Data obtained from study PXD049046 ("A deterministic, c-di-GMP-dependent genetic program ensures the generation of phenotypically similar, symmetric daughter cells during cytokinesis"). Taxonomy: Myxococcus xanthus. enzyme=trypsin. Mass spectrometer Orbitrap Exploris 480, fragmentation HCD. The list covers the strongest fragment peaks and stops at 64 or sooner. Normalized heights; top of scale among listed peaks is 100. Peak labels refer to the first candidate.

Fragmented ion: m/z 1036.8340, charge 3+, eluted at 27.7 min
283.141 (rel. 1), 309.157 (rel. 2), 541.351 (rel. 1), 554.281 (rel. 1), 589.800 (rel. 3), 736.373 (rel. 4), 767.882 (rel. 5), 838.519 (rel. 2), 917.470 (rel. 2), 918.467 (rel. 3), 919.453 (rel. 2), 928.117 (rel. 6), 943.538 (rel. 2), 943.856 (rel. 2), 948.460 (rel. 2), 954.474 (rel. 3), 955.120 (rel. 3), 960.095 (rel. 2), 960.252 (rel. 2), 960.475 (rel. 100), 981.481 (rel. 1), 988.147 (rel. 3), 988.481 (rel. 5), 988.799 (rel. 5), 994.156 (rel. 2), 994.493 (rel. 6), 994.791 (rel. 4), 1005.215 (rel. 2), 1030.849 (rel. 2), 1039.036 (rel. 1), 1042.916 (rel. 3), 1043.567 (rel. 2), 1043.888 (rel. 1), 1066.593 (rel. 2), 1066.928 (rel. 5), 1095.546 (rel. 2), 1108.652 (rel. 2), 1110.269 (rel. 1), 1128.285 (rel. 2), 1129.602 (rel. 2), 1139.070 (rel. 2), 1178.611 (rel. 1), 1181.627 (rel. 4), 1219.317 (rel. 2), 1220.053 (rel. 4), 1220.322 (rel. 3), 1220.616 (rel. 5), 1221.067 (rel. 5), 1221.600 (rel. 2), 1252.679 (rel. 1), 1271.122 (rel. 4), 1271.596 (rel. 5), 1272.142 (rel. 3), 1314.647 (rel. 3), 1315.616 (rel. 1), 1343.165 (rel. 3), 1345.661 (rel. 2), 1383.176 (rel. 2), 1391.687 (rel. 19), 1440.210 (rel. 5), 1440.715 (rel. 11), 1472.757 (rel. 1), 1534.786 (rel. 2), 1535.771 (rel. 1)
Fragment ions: 309.157 [b4-H2O], 554.281 [y10++], 589.800 [y11++], 767.882 [y15++], 917.470 [y18++], 960.475 [y28+++], 981.481 [y19++], 994.156 [y29+++], 994.493 [y29+++ M+1], 1030.849 [precursor-H2O+++], 1095.546 [y21++], 1139.070 [y22++], 1178.611 [y11], 1220.616 [y23++], 1271.122 [y24++], 1314.647 [y25++], 1343.165 [y26++], 1383.176 [y27-NH3++], 1391.687 [y27++], 1440.210 [y28++], 1440.715 [y28++ M+1], 1534.786 [y15]
Interpretation: GATPPGSTYSDLQAIDIGADAEEGRYGGAIR
Confidence: 90%
Alternatives: none found
Modifications: none; Theoretical neutral mass: 3107.4796 Da; Explained intensity: 63%; Observed mass: 3107.480 Da; Order not fixed by the main ion series: G1-A2, D11-L12, A14-D16, I17-D20, E22-R31